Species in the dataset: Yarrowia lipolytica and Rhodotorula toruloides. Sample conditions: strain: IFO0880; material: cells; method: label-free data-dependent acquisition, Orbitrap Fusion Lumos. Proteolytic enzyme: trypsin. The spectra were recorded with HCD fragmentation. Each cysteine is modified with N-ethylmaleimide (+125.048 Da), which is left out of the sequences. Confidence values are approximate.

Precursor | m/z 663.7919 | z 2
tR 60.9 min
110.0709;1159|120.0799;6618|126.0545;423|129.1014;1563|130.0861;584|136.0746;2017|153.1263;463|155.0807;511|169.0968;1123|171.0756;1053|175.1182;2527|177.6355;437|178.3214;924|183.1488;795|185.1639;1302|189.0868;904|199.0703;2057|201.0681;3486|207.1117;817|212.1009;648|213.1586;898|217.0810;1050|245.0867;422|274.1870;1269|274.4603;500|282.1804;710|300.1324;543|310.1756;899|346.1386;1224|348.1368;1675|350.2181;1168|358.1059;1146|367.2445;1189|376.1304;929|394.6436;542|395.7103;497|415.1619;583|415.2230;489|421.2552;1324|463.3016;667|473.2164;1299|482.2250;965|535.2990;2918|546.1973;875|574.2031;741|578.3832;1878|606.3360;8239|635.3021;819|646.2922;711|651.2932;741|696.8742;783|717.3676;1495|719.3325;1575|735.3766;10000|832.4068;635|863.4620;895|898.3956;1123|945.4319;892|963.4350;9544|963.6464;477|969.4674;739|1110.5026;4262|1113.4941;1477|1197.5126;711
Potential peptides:
1. ESFCEANFVR (prob. 0.99)
Molecular formula: C58H83N15O19S
Calculated monoisotopic mass: 1325.5710 Da
Error: -1.3 ppm
Share of listed intensity explained: 60%
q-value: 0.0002
Observed mass: 1325.569 Da
Assigned peaks:
110.0709;1159 none|120.0799;6618 Imm-F|126.0545;423 none|129.1014;1563 none|130.0861;584 none|136.0746;2017 none|153.1263;463 none|155.0807;511 none|169.0968;1123 none|171.0756;1053 none|175.1182;2527 y(1)|177.6355;437 none|178.3214;924 none|183.1488;795 none|185.1639;1302 none|189.0868;904 a(2)|199.0703;2057 b(2)-H2O|201.0681;3486 none|207.1117;817 none|212.1009;648 none|213.1586;898 none|217.0810;1050 b(2)|245.0867;422 none|274.1870;1269 y(2)|274.4603;500 none|282.1804;710 none|300.1324;543 none|310.1756;899 none|346.1386;1224 b(3)-H2O|348.1368;1675 FC-CO internal|350.2181;1168 none|358.1059;1146 CE internal|367.2445;1189 none|376.1304;929 FC internal|394.6436;542 none|395.7103;497 none|415.1619;583 none|415.2230;489 none|421.2552;1324 y(3)|463.3016;667 none|473.2164;1299 y(7)-H2O++|482.2250;965 y(7)++|535.2990;2918 y(4)|546.1973;875 none|574.2031;741 none|578.3832;1878 none|606.3360;8239 y(5)|635.3021;819 none|646.2922;711 none|651.2932;741 none|696.8742;783 none|717.3676;1495 y(6)-H2O|719.3325;1575 none|735.3766;10000 y(6)|832.4068;635 none|863.4620;895 none|898.3956;1123 none|945.4319;892 y(7)-H2O|963.4350;9544 y(7)|963.6464;477 none|969.4674;739 none|1110.5026;4262 y(8)|1113.4941;1477 none|1197.5126;711 none